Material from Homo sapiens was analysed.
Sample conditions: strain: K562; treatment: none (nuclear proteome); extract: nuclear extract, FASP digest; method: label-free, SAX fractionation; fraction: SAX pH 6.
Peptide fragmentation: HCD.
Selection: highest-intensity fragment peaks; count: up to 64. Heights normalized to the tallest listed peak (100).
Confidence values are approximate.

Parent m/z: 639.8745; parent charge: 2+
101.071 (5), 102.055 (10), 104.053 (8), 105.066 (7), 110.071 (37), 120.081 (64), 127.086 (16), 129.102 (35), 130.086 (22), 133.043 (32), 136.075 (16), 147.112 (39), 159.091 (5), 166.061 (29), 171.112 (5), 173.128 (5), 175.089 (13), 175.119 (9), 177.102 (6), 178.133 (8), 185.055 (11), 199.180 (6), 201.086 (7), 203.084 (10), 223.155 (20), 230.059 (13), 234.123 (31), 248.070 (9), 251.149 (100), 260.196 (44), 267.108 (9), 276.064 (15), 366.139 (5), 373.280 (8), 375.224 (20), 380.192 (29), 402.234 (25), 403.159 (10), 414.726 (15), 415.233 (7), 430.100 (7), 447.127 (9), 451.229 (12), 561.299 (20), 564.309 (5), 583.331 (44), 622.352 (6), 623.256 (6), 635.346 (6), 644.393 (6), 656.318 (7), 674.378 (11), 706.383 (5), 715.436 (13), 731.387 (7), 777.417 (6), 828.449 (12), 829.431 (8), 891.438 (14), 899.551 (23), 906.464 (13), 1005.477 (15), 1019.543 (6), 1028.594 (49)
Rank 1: LHEALAAAELLK (prob. 99%)
Modifications: none
Elemental formula: C58H99N15O17
Theoretical neutral mass: 1277.7343 Da
Error: +0.1 ppm
Organism: Homo sapiens
Neutral mass: 1277.734 Da
Residues whose order the peaks leave open: none
Assignments:
101.071 5 ?
102.055 10 E immonium
104.053 8 ?
105.066 7 ?
110.071 37 H immonium
120.081 64 ?
127.086 16 ?
129.102 35 y1-18
130.086 22 y1-17
133.043 32 ?
136.075 16 ?
147.112 39 y1
159.091 5 ?
166.061 29 ?
171.112 5 ?
173.128 5 ?
175.089 13 ?
175.119 9 ?
177.102 6 ?
178.133 8 ?
185.055 11 ?
199.180 6 ?
201.086 7 int EA
203.084 10 ?
223.155 20 a2
230.059 13 ?
234.123 31 ?
248.070 9 ?
251.149 100 b2
260.196 44 y2
267.108 9 int HE
276.064 15 ?
366.139 5 ?
373.280 8 y3
375.224 20 ?
380.192 29 b3
402.234 25 ?
403.159 10 ?
414.726 15 ?
415.233 7 ?
430.100 7 ?
447.127 9 ?
451.229 12 b4
561.299 20 ?
564.309 5 b5
583.331 44 y11^2+
622.352 6 ?
623.256 6 ?
635.346 6 b6
644.393 6 y6
656.318 7 ?
674.378 11 ?
706.383 5 b7
715.436 13 y7
731.387 7 ?
777.417 6 b8
828.449 12 ?
829.431 8 ?
891.438 14 ?
899.551 23 y9
906.464 13 b9
1005.477 15 ?
1019.543 6 b10
1028.594 49 y10